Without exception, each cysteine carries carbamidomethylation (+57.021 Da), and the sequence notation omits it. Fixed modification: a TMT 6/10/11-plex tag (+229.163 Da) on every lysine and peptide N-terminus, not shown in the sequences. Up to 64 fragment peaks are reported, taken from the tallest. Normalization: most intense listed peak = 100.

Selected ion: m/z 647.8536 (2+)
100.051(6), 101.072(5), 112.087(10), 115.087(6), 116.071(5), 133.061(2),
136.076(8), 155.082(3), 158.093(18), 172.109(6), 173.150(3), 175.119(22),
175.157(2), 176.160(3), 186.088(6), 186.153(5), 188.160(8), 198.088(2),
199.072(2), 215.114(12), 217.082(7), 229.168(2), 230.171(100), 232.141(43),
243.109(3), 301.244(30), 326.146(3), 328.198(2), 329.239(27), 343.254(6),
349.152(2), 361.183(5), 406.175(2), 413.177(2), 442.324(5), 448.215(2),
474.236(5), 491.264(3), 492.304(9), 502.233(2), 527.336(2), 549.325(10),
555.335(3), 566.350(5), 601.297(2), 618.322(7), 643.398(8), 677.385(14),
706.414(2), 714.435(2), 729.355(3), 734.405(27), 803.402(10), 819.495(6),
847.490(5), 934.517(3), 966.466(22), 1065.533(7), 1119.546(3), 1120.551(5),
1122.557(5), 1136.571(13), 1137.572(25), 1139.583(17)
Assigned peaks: [(101.072, "imm(Q)"), (112.087, "imm(R-NH3)"), (136.076, "imm(Y)"), (158.093, "y1-NH3"), (175.119, "y1"), (186.088, "internal GQ"), (199.072, "internal SE-H2O"), (215.114, "y2-NH3"), (217.082, "internal SE"), (230.171, "cleaved tag"), (232.141, "y2"), (243.109, "internal GQG"), (301.244, "a1"), (329.239, "b1"), (349.152, "internal YGQ"), (361.183, "y3"), (406.175, "internal YGQG"), (448.215, "y4"), (492.304, "b2"), (549.325, "b3"), (601.297, "y6-NH3"), (618.322, "y6"), (677.385, "b4"), (706.414, "a5"), (729.355, "y7-NH3"), (734.405, "b5"), (803.402, "y8"), (819.495, "a6"), (847.490, "b6"), (934.517, "b7"), (966.466, "y9")]
Potential peptides:
#1 VYGQGLSEGR - 0.99
PTMs: only the fixed ones
Chemical formula: C53[13C]4H92N15[15N]O18
Precursor error: +3.6 ppm
Share of listed intensity explained: 71%
Protein match: Filamin-B (Flnb, Q80X90)
Species: Mus musculus
Measured neutral mass: 1293.693 Da

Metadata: This sample is of Mus musculus origin. Cleaved with trypsin. Acquired on Q Exactive HF.